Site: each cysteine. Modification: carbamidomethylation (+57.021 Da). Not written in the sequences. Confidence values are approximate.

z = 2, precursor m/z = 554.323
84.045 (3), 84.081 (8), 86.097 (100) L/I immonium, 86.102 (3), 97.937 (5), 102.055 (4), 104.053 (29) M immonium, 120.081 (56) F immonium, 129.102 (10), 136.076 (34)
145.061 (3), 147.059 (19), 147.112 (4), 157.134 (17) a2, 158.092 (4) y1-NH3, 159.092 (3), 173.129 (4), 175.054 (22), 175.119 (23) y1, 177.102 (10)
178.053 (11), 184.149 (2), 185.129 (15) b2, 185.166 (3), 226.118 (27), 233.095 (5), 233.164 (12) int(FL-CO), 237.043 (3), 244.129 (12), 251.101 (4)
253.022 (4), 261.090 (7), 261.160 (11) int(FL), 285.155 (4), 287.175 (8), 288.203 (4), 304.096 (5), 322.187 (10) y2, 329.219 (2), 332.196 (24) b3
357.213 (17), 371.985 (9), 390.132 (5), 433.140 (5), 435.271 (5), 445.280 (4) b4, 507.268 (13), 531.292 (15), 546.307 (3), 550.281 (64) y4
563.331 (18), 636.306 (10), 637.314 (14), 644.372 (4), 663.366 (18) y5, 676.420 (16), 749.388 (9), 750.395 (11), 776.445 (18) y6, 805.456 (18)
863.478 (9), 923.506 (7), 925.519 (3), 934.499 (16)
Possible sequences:
1. LAFLIPMFR, 0.99
Formula: C55H86N12O10S
Calculated mass: 1106.6311 Da
Intensity explained: 48%
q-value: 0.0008

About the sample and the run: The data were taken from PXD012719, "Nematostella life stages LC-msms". Organism of origin: Nematostella vectensis. Enzyme: trypsin. Recorded on Q Exactive. Peaks come from MaxQuant's processed lists, in which most multiply charged fragments are given as 1+.